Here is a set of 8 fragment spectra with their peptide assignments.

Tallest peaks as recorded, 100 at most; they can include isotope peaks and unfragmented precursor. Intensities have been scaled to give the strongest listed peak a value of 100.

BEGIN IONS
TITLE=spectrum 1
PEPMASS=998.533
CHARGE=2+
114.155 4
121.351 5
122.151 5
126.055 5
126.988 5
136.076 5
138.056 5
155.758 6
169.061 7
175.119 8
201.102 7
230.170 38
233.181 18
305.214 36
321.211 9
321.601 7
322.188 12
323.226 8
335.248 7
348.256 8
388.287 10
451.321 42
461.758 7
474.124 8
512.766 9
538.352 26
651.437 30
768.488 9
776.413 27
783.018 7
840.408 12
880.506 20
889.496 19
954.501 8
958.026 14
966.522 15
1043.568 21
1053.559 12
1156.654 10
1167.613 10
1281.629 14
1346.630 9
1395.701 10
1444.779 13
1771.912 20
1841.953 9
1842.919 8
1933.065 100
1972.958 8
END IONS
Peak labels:
m/z 136.076: immonium Y
m/z 305.214: intact tag
m/z 451.321: y1+
m/z 538.352: y2+
m/z 651.437: y3+
m/z 776.413: b5-CH4SO+
m/z 840.408: b5+
m/z 880.506: y5+
m/z 889.496: b6-CH4SO+
m/z 1043.568: y6+
m/z 1156.654: y7+
m/z 1281.629: b9-CH4SO+
Peptide call: [+304.2071]-GTM[+15.9949]TEIYNDLSK[+304.2071] (0.99)
Modified residues: a TMTpro tag on the N-terminus, oxidation on M3 and a TMTpro tag on K12
Formula: C74[13C]14H144N16[15N]4O29S
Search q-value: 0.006

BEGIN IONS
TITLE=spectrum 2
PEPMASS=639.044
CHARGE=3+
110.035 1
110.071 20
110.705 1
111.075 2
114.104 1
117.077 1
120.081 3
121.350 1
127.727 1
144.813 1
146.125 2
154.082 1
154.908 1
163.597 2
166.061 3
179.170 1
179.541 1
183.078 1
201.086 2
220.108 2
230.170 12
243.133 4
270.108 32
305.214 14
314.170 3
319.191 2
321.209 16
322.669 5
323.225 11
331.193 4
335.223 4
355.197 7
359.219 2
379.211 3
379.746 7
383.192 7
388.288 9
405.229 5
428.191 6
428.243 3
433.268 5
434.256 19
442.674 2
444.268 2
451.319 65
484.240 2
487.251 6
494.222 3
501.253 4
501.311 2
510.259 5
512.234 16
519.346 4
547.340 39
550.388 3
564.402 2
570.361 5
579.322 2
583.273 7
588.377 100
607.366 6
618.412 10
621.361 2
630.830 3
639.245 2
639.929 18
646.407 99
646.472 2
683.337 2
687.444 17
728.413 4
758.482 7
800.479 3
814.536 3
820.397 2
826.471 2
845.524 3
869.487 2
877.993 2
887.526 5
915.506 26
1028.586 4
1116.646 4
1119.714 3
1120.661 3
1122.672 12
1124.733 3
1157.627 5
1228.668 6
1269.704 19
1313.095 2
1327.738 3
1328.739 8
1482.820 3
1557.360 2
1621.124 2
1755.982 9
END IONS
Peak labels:
m/z 110.071: immonium H
m/z 111.075: immonium H isotope
m/z 183.078: EA-H2O internal
m/z 201.086: EA internal
m/z 243.133: LE internal
m/z 270.108: PGD internal
m/z 305.214: intact tag
m/z 314.170: LEA internal
m/z 379.746: y4++
m/z 383.192: PGDL internal
m/z 434.256: b1+
m/z 444.268: y5++
m/z 451.319: y1+
m/z 512.234: PGDLE internal
m/z 519.346: a2+
m/z 547.340: b2+
m/z 583.273: PGDLEA internal
m/z 588.377: y2+
m/z 618.412: a3+
m/z 646.407: b3+
m/z 687.444: y3+
m/z 758.482: y4+
m/z 800.479: b5+
m/z 887.526: y5+
m/z 915.506: b6+
m/z 1028.586: b7+
m/z 1157.627: b8+
m/z 1228.668: b9+
m/z 1269.704: y9+
m/z 1327.738: b10+
Peptide call: [+304.2071]-ELVPGDLEAVHK[+304.2071] (0.99)
Modified residues: a TMTpro tag on the N-terminus and a TMTpro tag on K12
Formula: C74[13C]14H145N17[15N]4O25
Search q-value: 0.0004

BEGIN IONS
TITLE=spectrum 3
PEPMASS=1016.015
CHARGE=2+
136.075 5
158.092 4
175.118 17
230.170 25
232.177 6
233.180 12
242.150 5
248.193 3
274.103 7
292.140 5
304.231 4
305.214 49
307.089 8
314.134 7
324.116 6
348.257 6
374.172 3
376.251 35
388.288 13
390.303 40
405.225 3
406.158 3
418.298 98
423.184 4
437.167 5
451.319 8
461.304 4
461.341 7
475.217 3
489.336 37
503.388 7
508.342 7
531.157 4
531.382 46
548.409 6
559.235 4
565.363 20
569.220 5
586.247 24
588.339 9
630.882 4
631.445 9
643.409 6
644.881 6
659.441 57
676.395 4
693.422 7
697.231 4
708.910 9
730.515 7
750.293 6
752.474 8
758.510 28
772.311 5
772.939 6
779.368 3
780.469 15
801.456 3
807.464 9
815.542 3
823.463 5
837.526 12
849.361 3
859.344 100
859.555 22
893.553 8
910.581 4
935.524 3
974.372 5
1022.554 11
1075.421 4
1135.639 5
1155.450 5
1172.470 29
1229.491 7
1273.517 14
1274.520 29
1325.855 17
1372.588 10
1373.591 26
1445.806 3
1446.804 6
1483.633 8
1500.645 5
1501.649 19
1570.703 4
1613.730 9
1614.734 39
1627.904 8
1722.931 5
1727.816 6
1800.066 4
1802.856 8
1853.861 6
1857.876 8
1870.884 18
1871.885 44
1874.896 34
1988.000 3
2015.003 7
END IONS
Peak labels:
m/z 136.075: immonium Y
m/z 158.092: y1-NH3+
m/z 175.118: y1+
m/z 242.150: LQ internal
m/z 274.103: SGE internal
m/z 305.214: intact tag
m/z 307.089: y2-NH3+
m/z 314.134: PTD internal
m/z 324.116: y2+
m/z 390.303: a1+
m/z 406.158: y3-NH3+
m/z 418.298: b1+
m/z 423.184: y3+
m/z 437.167: SGEY internal
m/z 503.388: a2+
m/z 531.382: b2+
m/z 569.220: y4-NH3+
m/z 586.247: y4+
m/z 631.445: a3+
m/z 659.441: b3+
m/z 730.515: a4+
m/z 758.510: b4+
m/z 772.311: y6+
m/z 859.344: y7+
m/z 859.555: b5+
m/z 974.372: y8+
m/z 1075.421: y9+
m/z 1155.450: y10-NH3+
m/z 1172.470: y10+
m/z 1273.517: y11+
m/z 1372.588: y12+
m/z 1500.645: y13+
m/z 1613.730: y14+
Peptide call: [+304.2071]-LLQVTPTDSGEYVC[+45.9877]R (0.90)

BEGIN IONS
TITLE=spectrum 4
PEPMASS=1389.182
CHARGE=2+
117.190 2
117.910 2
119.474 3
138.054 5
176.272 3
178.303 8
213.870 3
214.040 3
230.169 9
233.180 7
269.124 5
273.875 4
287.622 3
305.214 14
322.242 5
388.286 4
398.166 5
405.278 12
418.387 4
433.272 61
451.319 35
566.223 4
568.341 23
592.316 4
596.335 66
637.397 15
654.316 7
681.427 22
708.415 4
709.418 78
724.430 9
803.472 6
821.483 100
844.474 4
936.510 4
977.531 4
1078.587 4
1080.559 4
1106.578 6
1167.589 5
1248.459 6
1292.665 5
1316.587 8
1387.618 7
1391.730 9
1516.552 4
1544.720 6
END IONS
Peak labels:
m/z 269.124: PGN internal
m/z 305.214: intact tag
m/z 398.166: PGNE internal
m/z 405.278: a1+
m/z 433.272: b1+
m/z 451.319: y1+
m/z 568.341: a2+
m/z 596.335: b2+
m/z 637.397: y2+
m/z 681.427: a3+
m/z 709.418: b3+
m/z 724.430: y3+
m/z 803.472: y4-H2O+
m/z 821.483: y4+
m/z 936.510: y5+
m/z 977.531: b6+
m/z 1078.587: a7+
m/z 1080.559: y7+
m/z 1106.578: b7+
m/z 1167.589: y8+
m/z 1316.587: y9+
Peptide call: [+304.2071]-QYLPGNEQGVAC[+45.9877]SGSDPSWK[+304.2071] (0.90)

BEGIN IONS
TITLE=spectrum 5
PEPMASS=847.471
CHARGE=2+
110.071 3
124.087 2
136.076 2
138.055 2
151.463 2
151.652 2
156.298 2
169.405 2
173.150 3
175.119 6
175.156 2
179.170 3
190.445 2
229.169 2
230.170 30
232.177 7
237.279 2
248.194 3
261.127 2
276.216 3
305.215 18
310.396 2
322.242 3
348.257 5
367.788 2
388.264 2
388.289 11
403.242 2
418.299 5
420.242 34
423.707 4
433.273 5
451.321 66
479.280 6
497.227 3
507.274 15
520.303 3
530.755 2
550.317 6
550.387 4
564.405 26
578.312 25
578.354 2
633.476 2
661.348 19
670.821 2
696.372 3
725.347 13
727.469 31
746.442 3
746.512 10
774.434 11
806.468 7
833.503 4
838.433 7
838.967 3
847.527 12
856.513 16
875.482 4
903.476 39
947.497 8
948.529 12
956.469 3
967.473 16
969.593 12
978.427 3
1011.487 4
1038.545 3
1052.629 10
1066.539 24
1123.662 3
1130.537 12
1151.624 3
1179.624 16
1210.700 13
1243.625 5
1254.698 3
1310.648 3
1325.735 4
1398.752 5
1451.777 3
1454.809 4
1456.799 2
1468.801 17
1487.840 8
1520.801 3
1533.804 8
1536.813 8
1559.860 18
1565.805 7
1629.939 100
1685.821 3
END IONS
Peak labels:
m/z 136.076: immonium Y
m/z 305.215: intact tag
m/z 420.242: b1+
m/z 451.321: y1+
m/z 479.280: a2+
m/z 507.274: b2+
m/z 550.317: a3+
m/z 564.405: y2+
m/z 578.312: b3+
m/z 661.348: b4-CH4SO+
m/z 725.347: b4+
m/z 727.469: y3+
m/z 774.434: b5-CH4SO+
m/z 838.433: b5+
m/z 856.513: y4+
m/z 903.476: b6-CH4SO+
m/z 967.473: b6+
m/z 969.593: y5+
m/z 1052.629: y6-CH4SO+
m/z 1066.539: b7-CH4SO+
m/z 1130.537: b7+
m/z 1179.624: b8-CH4SO+
m/z 1210.700: y8-CH4SO+
m/z 1243.625: b8+
Peptide call: [+304.2071]-DSAM[+15.9949]LEYLK[+304.2071] (0.99)
Modified residues: a TMTpro tag on the N-terminus, oxidation on M4 and a TMTpro tag on K9
Formula: C63[13C]14H126N12[15N]4O23S
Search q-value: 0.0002

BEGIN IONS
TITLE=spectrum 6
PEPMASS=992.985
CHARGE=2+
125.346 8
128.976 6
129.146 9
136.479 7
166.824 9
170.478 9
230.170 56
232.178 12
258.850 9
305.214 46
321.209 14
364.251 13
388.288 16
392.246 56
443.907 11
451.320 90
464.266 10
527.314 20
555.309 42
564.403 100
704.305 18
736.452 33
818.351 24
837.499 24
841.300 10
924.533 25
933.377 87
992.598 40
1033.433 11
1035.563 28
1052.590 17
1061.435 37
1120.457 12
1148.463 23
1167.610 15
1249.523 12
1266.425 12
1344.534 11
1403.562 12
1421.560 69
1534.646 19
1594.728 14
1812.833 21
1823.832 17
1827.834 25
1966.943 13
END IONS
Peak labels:
m/z 305.214: intact tag
m/z 364.251: a1+
m/z 392.246: b1+
m/z 451.320: y1+
m/z 527.314: a2+
m/z 555.309: b2+
m/z 564.403: y2+
m/z 704.305: b3+
m/z 736.452: y4+
m/z 818.351: b4+
m/z 837.499: y5+
m/z 924.533: y6+
m/z 933.377: b5+
m/z 1033.433: a6+
m/z 1035.563: y7-NH3+
m/z 1052.590: y7+
m/z 1061.435: b6+
m/z 1148.463: b7+
m/z 1167.610: y8+
m/z 1249.523: b8+
m/z 1403.562: b10-H2O+
m/z 1421.560: b10+
m/z 1534.646: b11+
Peptide call: [+304.2071]-SYC[+45.9877]NDQSTGDIK[+304.2071] (0.90)

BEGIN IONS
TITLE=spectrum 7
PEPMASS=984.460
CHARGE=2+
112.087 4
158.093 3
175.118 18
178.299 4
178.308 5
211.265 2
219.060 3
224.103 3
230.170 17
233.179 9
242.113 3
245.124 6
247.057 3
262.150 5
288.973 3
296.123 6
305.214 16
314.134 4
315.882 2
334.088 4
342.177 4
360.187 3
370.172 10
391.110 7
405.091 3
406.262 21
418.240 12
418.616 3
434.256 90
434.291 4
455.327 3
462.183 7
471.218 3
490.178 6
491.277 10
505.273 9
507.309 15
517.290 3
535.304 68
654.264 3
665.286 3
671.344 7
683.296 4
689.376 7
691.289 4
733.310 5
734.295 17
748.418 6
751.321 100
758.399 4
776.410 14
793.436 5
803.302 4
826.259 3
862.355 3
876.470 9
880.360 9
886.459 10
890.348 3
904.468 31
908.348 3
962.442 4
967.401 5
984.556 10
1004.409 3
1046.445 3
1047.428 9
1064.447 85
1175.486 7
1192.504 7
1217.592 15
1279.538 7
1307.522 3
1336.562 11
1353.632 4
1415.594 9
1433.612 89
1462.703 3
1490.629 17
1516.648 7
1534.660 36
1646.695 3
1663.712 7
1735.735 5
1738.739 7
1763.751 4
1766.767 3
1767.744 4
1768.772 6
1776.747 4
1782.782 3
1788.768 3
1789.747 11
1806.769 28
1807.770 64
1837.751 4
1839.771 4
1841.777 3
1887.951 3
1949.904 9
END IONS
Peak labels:
m/z 112.087: immonium R-NH3
m/z 158.093: y1-NH3+
m/z 175.118: y1+
m/z 219.060: PC[+45.9877]-CO internal
m/z 224.103: PGS-H2O internal
m/z 242.113: PGS internal
m/z 245.124: y2-NH3+
m/z 247.057: PC[+45.9877] internal
m/z 262.150: y2+
m/z 296.123: PSE-H2O internal
m/z 305.214: intact tag
m/z 314.134: PSE internal
m/z 334.088: PC[+45.9877]S internal
m/z 370.172: PGSQ internal
m/z 391.110: PC[+45.9877]SG internal
m/z 406.262: a1+
m/z 418.240: y4+
m/z 434.256: b1+
m/z 490.178: PC[+45.9877]SGV internal
m/z 505.273: y5+
m/z 507.309: a2+
m/z 517.290: b2-H2O+
m/z 535.304: b2+
m/z 654.264: y6+
m/z 689.376: b4+
m/z 733.310: y7-H2O+
m/z 734.295: y7-NH3+
m/z 748.418: a5+
m/z 751.321: y7+
m/z 758.399: b5-H2O+
m/z 776.410: b5+
m/z 862.355: y8-H2O+
m/z 876.470: a6+
m/z 880.360: y8+
m/z 886.459: b6-H2O+
m/z 904.468: b6+
m/z 967.401: y9+
m/z 1046.445: y10-H2O+
m/z 1047.428: y10-NH3+
m/z 1064.447: y10+
m/z 1175.486: y11-NH3+
m/z 1192.504: y11+
m/z 1217.592: b9+
m/z 1279.538: y12+
m/z 1336.562: y13+
m/z 1415.594: y14-H2O+
m/z 1433.612: y14+
m/z 1516.648: y15-H2O+
m/z 1534.660: y15+
Peptide call: [+304.2071]-ETPGSQPSEPC[+45.9877]SGVSR (0.90)

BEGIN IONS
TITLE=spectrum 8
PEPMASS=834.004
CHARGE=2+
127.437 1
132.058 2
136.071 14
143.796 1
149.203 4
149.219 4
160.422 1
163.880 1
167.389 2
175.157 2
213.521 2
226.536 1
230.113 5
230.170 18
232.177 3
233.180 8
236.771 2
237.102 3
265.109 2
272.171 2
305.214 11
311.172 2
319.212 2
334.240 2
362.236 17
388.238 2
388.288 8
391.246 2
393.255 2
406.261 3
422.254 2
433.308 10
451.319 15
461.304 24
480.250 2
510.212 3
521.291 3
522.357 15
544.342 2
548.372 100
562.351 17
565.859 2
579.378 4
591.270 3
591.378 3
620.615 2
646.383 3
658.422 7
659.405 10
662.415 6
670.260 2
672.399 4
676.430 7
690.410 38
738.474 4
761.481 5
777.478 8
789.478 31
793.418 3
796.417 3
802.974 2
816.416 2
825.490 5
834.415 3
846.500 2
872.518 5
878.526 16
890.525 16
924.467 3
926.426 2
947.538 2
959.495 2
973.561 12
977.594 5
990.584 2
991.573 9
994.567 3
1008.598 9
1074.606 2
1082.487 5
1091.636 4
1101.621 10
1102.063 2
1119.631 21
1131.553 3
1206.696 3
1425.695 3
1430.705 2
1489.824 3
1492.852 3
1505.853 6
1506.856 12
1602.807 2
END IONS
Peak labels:
m/z 230.113: TQ internal
m/z 305.214: intact tag
m/z 334.240: a1+
m/z 362.236: b1+
m/z 433.308: a2+
m/z 451.319: y1+
m/z 461.304: b2+
m/z 544.342: b3-H2O+
m/z 548.372: y2+
m/z 562.351: b3+
m/z 658.422: y3-H2O+
m/z 659.405: y3-NH3+
m/z 662.415: a4+
m/z 672.399: b4-H2O+
m/z 676.430: y3+
m/z 690.410: b4+
m/z 761.481: a5+
m/z 777.478: y4+
m/z 789.478: b5+
m/z 825.490: parent-NH3++
m/z 872.518: b6-H2O+
m/z 878.526: y5+
m/z 890.525: b6+
m/z 973.561: b7-H2O+
m/z 977.594: y6+
m/z 991.573: b7+
m/z 1091.636: a8+
m/z 1101.621: b8-H2O+
m/z 1119.631: b8+
m/z 1206.696: y8+
Peptide call: [+304.2071]-GVTQVTTQPK[+304.2071] (0.99)
Modified residues: a TMTpro tag on the N-terminus and a TMTpro tag on K10
Formula: C61[13C]14H129N15[15N]4O22
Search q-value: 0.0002

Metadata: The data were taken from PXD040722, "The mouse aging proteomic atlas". Species sampled: Mus musculus. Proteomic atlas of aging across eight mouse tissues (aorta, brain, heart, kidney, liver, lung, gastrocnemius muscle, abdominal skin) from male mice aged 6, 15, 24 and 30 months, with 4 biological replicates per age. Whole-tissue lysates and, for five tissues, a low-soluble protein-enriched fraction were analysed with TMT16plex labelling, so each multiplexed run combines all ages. Digested with trypsin. Spectrometer: Orbitrap Fusion Lumos.